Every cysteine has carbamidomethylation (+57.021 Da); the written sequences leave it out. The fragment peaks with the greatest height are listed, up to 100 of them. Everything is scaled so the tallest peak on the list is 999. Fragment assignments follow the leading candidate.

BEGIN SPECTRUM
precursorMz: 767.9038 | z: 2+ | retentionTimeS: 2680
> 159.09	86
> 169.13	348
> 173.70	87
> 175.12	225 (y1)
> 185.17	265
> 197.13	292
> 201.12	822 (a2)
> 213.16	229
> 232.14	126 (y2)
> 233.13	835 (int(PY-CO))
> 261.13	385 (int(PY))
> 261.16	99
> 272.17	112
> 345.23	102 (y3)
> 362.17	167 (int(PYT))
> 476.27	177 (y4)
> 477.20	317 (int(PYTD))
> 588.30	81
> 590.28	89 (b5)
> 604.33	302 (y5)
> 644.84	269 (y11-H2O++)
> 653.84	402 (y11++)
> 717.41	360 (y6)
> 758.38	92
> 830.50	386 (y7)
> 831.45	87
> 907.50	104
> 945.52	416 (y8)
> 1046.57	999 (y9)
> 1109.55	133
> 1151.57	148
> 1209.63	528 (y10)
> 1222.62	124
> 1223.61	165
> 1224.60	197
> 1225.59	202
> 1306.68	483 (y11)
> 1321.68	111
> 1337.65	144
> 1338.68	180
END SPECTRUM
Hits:
  DIPYTDLLQMIGR (confident)
Theoretical neutral mass: 1533.7861 Da
Mass error: +4.5 ppm
Bonds covered: 11 of 12
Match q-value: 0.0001
Measured neutral mass: 1533.793 Da
Residues the ladder does not order: D1-I2

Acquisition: Sample details: organism: Plasmodium falciparum; strain: NF54; extract: streptavidin pull-down of biotinylated proteins; method: nanoLC-MS/MS Orbitrap Exploris 480 DDA positive mode. Digestion of the proteins employed trypsin. The experiment used HCD for fragmentation.